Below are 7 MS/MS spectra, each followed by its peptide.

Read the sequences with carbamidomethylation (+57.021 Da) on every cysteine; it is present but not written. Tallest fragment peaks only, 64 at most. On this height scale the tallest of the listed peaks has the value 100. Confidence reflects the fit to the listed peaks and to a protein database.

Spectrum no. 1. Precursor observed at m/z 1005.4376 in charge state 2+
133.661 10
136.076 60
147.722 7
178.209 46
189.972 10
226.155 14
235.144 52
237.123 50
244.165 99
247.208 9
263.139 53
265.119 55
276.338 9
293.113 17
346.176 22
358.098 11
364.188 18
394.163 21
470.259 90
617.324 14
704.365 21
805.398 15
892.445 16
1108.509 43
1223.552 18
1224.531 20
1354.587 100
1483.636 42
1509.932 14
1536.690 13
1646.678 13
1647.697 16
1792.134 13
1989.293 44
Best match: VYTYEMDSESTSFPEPK
Confidence: 0.99
Modifications: none; Calculated mass: 2008.8612 Da; Intensity explained: 79%; Protein: NOL1/NOP2/Sun domain family member 4 (LOC113499482, A0A7E5W576); Species: Trichoplusia ni; Stretches of unproven order: V1-Y2, S8-E9, P14-E15, P16-K17
Ion assignments:
y12: 1354.59
y2: 244.17
y4: 470.26
Y immonium: 136.08
internal YT: 265.12
b2: 263.14
a2: 235.14
internal YT-CO: 237.12
y10: 1108.51
y13: 1483.64
b3-H2O: 346.18
internal TYE: 394.16
y6: 704.37
b3: 364.19
y11: 1223.55
internal YE: 293.11
y8: 892.45
y7: 805.40
y5: 617.32
y2-H2O: 226.16
y14: 1646.68

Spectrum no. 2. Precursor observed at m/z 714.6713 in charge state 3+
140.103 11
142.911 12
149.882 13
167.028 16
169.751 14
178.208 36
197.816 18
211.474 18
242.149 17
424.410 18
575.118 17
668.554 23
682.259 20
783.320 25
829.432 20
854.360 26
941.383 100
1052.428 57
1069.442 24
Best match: LSGTASALQMLQSAYDENDK
Confidence: 0.90
Modifications: none; Calculated mass: 2140.9947 Da; Intensity explained: 56%; Protein: non-specific serine/threonine protein kinase (LOC113492874, A0A7E5VDN2); Species: Trichoplusia ni; Stretches of unproven order: L1-Q9, M10-L11, Y15-K20
Ion assignments:
y8: 941.38
y9-NH3: 1052.43
y7: 854.36
y6: 783.32
y9: 1069.44
b9: 829.43
internal LQ: 242.15

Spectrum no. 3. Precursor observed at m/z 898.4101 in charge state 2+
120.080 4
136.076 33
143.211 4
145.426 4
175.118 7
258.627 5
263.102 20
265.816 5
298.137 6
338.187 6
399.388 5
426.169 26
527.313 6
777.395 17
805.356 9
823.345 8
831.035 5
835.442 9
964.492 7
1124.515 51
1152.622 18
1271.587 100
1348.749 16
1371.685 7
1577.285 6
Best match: FDYVFCENGVVQYR
Confidence: 0.99
Modifications: only the fixed ones; Calculated mass: 1794.8036 Da; Intensity explained: 68%; Protein: Phosphomannomutase (LOC113508098, A0A7E5X131); Species: Trichoplusia ni; Stretches of unproven order: F1-D2, N8-Q12
Ion assignments:
y10: 1271.59
y9: 1124.52
Y immonium: 136.08
b3: 426.17
b2: 263.10
y7: 835.44
y8: 964.49
y1: 175.12
y2: 338.19
F immonium: 120.08

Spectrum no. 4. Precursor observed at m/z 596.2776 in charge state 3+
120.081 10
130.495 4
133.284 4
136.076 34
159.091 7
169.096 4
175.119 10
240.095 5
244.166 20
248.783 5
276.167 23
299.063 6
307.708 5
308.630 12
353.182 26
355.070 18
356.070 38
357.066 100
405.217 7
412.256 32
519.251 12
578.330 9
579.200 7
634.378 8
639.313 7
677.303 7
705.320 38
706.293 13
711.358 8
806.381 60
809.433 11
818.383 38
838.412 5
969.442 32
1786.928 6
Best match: RENM(+15.99)SALYTWQDTR
Confidence: 0.90
Modifications: oxidation on M4; Calculated mass: 1785.8104 Da; Intensity explained: 36%; Stretches of unproven order: R1-L7, T9-W10, Q11-D12
Ion assignments:
y6: 806.38
b7: 818.38
Y immonium: 136.08
y7: 969.44
y2: 276.17
b5-H2O²⁺: 308.63
y4: 519.25
y1: 175.12
W immonium: 159.09

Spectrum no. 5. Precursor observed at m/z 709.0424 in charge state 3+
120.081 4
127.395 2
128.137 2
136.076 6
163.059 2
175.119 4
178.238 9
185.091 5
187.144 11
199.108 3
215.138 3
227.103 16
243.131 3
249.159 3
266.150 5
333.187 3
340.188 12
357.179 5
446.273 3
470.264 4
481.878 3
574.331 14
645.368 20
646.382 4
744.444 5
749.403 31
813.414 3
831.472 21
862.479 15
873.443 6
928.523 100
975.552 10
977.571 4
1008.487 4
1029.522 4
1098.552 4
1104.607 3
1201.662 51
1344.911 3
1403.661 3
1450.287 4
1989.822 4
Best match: LNELLDDLGDVPSVAQLASR
Confidence: 0.99
Modifications: none; Calculated mass: 2124.1063 Da; Intensity explained: 46%; Stretches of unproven order: L1-E3, L5-D7, L8-D10, A18-S19
Ion assignments:
y9: 928.52
y8: 831.47
y6: 645.37
y5: 574.33
y7: 744.44
internal PS: 185.09
b3: 357.18
b4: 470.26
y1: 175.12
b10: 1098.55
y4: 446.27
b7: 813.41
y3: 333.19

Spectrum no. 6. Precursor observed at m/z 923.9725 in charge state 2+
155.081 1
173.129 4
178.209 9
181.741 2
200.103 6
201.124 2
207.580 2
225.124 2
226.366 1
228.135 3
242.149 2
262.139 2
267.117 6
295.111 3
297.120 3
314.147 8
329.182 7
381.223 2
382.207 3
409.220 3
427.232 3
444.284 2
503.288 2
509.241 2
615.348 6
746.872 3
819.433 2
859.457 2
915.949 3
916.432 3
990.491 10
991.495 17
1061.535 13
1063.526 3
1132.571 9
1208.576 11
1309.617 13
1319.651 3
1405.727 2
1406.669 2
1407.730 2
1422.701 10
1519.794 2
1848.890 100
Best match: TVQLSWAAPYDGNSPIK
Confidence: 0.90
Modifications: none; Calculated mass: 1845.9261 Da; Intensity explained: 18%; Stretches of unproven order: T1-V2, L4-W6, P9-D11, G12-N13, S14-K17
Ion assignments:
y10: 1061.54
y9: 990.49
y11: 1132.57
b3: 329.18
y6: 615.35
a2: 173.13
y4: 444.28
b2: 201.12

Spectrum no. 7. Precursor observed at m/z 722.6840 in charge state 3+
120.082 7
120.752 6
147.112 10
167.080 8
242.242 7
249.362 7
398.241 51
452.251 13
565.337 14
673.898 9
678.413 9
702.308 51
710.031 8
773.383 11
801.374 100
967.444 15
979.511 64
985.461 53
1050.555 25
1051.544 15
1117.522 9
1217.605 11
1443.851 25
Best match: AETRDEVPSMAGDELLSAFK
Confidence: 0.90
Modifications: none; Calculated mass: 2165.0310 Da; Intensity explained: 70%; Protein: Chromodomain-helicase-DNA-binding protein 1 (LOC113496403, A0A7E5VSS0); Species: Trichoplusia ni; Stretches of unproven order: A1-E6, P8-S9, G12-E14, S17-F19
Ion assignments:
b7: 801.37
y9: 979.51
b9: 985.46
b6: 702.31
y10: 1050.56
b9-H2O: 967.44
y5: 565.34
y4: 452.25
a7: 773.38
y1: 147.11
y6: 678.41
F immonium: 120.08

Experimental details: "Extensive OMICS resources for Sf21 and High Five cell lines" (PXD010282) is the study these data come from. Organisms in this study: Spodoptera frugiperda and Trichoplusia ni. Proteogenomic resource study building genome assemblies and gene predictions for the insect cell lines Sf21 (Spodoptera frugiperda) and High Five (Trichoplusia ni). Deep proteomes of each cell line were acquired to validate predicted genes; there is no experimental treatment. The digest was prepared with trypsin. Charge deconvolution was applied to those fragments whose charge was readable.